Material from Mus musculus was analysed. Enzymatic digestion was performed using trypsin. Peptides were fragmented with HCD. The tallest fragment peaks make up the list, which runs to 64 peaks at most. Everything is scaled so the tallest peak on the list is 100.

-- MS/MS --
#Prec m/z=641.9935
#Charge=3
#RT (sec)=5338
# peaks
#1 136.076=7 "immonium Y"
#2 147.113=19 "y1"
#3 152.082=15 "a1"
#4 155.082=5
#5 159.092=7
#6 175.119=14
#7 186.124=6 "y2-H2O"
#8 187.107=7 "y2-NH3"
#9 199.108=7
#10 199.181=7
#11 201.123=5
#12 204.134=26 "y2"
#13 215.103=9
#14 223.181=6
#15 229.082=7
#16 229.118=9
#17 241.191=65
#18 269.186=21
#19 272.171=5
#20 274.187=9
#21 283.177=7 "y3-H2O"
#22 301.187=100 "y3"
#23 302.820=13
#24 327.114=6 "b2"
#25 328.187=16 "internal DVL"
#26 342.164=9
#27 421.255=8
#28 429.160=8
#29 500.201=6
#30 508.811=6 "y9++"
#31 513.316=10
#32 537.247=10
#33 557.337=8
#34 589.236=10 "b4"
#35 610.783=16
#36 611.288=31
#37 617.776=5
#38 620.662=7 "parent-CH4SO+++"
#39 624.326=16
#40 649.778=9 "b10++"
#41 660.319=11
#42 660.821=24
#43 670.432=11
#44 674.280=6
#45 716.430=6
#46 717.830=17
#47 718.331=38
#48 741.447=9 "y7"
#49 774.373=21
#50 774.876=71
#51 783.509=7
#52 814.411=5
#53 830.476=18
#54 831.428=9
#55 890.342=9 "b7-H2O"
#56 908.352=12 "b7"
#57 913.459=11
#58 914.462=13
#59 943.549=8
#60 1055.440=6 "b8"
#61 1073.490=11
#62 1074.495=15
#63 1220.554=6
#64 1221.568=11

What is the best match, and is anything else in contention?
* [+42.0106]-HM[+15.9949]YVFGDFKDVLIPGK: probable

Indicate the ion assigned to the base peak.
The ion observed at m/z 301.187 is y3. It represents the last 3 residues (PGK), charge 1+.

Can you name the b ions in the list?
b2, b4, b7, b8 and b10.